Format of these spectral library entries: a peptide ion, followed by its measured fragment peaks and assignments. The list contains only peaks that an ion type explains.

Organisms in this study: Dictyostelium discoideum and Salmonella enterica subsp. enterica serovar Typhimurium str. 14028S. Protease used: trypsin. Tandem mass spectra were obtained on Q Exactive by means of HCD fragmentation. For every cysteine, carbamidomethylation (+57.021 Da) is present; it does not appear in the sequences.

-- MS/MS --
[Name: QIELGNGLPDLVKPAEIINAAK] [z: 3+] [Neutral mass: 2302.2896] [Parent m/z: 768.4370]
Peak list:
101.071, int 188 (a1);
102.055, int 282 (Imm-E);
129.102, int 816 (y1-H2O);
147.112, int 266 (y1);
201.122, int 101 (y2-NH3);
213.086, int 171 (internal PD);
214.154, int 924 (a2);
215.138, int 85 (internal IE-CO);
218.149, int 105 (y2);
224.138, int 180 (b2-H2O);
225.122, int 414 (b2-NH3);
229.092, int 84 (internal GNG);
242.149, int 334 (b2);
243.133, int 90 (internal IE);
326.168, int 298 (internal LPD);
353.181, int 185 (b3-H2O);
354.163, int 408 (b3-NH3);
371.190, int 295 (b3);
403.228, int 97 (y4);
425.236, int 226 (internal PDLV);
516.313, int 88 (y5);
527.814, int 107 (y10(2+));
695.328, int 82 (b7-NH3);
739.928, int 870 (y14(2+));
762.424, int 109 (prec-H2O(3+));
762.768, int 346 (prec-NH3(3+));
807.425, int 185 (b8-H2O);
824.971, int 214 (y16(2+));
901.991, int 93 (y18-NH3(2+));
910.515, int 348 (y18(2+));
911.013, int 497 (y18(2+) isotope);
926.529, int 999 (y9);
1019.506, int 175 (b10-H2O);
1023.063, int 81 (y20-NH3(2+));
1054.615, int 203 (y10);
1153.687, int 89 (y11);
1478.848, int 382 (y14)
Match probability: 0.99